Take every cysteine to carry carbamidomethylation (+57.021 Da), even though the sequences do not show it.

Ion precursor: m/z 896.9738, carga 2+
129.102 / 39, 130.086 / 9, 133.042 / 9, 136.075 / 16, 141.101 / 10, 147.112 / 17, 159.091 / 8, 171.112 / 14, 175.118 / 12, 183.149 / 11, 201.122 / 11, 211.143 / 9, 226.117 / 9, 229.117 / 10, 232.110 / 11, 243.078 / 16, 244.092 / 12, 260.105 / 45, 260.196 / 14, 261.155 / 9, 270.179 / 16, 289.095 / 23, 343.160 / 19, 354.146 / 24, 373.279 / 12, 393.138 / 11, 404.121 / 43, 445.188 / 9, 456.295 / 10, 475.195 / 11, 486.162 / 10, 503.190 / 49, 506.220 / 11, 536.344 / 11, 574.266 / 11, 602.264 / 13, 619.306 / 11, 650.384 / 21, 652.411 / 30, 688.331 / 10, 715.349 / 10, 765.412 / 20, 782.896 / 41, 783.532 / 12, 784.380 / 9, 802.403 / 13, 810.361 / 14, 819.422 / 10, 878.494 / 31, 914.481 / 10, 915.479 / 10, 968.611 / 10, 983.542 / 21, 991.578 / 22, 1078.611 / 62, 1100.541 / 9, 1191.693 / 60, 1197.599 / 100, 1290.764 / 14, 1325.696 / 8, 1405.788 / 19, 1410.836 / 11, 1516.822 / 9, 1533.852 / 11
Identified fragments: 147.112: y1, 260.196: y2, 373.279: y3, 536.344: y4, 650.384: y5, 765.412: y6, 878.494: y7, 991.578: y8, 1078.611: y9, 1191.693: y10, 1290.764: y11, 1405.788: y12, 1533.852: y13, 260.105: b2, 503.190: b4, 129.102: y1-H2O, 130.086: y1-NH3, 1516.822: y13-NH3, 486.162: b4-NH3, 232.110: a2, 475.195: a4, 201.122: internal-LS, 229.117: internal-LD, 244.092: internal-QD, 289.095: internal-CQ, 343.160: internal-QDV, 393.138: internal-DNY, 404.121: internal-CQD, 506.220: internal-LDNY, 133.042: C(cam) immonium, 136.075: Y immonium
Ranking:
1. VCQDVLSLLDNYLIK, confident
Elemental formula: C80H133N19O25S; Precursor error: -6.1 ppm; Neutral mass: 1791.933 Da; Specificity: one end was not made by the enzyme

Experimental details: This one is from Mus musculus. Sample conditions: genotype: wild type. Digestion enzyme: trypsin. Fragmentation by HCD; spectra measured on Q Exactive Plus.